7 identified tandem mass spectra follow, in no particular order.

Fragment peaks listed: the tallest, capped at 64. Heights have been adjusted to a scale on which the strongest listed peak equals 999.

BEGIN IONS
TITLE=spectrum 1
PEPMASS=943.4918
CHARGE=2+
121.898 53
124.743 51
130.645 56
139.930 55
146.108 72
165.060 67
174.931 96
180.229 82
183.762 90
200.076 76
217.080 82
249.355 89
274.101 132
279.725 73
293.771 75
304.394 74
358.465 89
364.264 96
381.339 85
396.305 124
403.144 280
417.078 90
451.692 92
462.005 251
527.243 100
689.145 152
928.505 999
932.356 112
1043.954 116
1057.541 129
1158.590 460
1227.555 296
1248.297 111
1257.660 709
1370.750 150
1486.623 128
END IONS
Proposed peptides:
- SEGEILVTEPQVSDGVVK (prob. 90%)
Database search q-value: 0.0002
Assigned peaks: 217.080 -> b2, 274.101 -> b3, 403.144 -> b4, 527.243 -> internal-PQVSD, 928.505 -> y9, 1057.541 -> y10, 1158.590 -> y11, 1257.660 -> y12, 1370.750 -> y13

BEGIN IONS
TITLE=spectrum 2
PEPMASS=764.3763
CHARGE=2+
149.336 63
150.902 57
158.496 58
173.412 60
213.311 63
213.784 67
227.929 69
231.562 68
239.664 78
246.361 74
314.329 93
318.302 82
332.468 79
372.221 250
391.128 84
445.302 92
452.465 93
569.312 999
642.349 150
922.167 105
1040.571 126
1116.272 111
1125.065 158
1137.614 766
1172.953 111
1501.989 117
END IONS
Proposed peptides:
- NEM[+15.9949]PPTSIPEIQR (prob. 90%)
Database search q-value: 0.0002
Assigned peaks: 391.128 -> b3, 569.312 -> y10++, 642.349 -> y5, 1040.571 -> y9, 1137.614 -> y10

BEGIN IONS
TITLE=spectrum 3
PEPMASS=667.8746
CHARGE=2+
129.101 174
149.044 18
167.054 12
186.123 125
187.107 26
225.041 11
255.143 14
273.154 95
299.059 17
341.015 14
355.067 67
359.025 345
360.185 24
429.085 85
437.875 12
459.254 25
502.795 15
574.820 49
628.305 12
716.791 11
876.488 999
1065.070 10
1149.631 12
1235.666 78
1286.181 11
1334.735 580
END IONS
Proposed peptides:
- VSSGKPFTVVASR (prob. 90%)
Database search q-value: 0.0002
Assigned peaks: 186.123 -> internal-GK, 187.107 -> b2, 255.143 -> internal-SGK-H2O, 273.154 -> internal-SGK, 360.185 -> internal-SSGK, 459.254 -> b5, 502.795 -> y9++, 574.820 -> y11++, 876.488 -> y8, 1235.666 -> y12, 1334.735 -> p

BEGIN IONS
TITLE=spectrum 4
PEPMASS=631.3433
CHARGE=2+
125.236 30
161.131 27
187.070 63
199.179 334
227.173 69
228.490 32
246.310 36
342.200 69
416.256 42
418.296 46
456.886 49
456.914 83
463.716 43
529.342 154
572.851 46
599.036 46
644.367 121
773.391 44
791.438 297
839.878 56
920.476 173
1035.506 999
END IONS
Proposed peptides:
- LLDEFDLLQR (prob. 99%)
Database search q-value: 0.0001
Assigned peaks: 199.179 -> a2, 227.173 -> b2, 342.200 -> b3, 416.256 -> y3, 529.342 -> y4, 644.367 -> y5, 791.438 -> y6, 920.476 -> y7, 1035.506 -> y8

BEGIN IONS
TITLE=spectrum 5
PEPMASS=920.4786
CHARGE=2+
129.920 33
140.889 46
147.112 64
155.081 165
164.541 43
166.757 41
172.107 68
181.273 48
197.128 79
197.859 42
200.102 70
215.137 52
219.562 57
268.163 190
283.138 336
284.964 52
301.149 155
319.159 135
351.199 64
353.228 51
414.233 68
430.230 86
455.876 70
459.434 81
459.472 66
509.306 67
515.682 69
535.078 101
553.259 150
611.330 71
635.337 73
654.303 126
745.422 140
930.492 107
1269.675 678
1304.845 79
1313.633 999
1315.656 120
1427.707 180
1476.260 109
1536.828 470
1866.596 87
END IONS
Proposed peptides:
- QATLITMNTLVTAYGDK (prob. 99%)
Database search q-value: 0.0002
Assigned peaks: 147.112 -> y1, 172.107 -> a2, 197.128 -> internal-TL-H2O, 200.102 -> b2, 215.137 -> internal-TL, 283.138 -> b3-H2O, 301.149 -> b3, 319.159 -> y3, 414.233 -> b4, 509.306 -> b5-H2O, 553.259 -> y5, 611.330 -> b6-NH3, 654.303 -> y6, 1269.675 -> b12-H2O, 1313.633 -> y12

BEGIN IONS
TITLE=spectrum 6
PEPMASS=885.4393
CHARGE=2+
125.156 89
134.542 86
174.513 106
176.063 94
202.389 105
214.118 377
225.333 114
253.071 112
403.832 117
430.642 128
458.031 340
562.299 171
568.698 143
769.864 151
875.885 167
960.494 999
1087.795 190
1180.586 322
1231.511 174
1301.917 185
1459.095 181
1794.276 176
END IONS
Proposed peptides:
- VNVGGYGYPAMVAMNVK (prob. 90%)
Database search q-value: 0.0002; Taxon: Arabidopsis thaliana
Assigned peaks: 214.118 -> b2, 562.299 -> y5, 960.494 -> y9, 1180.586 -> y11

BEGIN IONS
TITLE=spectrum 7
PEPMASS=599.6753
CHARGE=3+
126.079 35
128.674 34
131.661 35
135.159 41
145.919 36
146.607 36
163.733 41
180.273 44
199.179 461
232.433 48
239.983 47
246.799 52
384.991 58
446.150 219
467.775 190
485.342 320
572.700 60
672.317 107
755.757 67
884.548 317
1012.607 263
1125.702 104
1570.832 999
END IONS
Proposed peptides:
- IINSDEIQSVVNPIKK (prob. 90%)
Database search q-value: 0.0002
Assigned peaks: 199.179 -> a2, 446.150 -> internal-NSDE, 485.342 -> y4, 672.317 -> b6, 884.548 -> y8, 1012.607 -> y9, 1125.702 -> y10, 1570.832 -> y14

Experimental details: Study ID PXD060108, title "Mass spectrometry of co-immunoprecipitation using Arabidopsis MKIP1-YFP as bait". Taxonomy: Arabidopsis thaliana. Protease used: trypsin. Run on Q Exactive. Charge deconvolution was applied to those fragments whose charge was readable.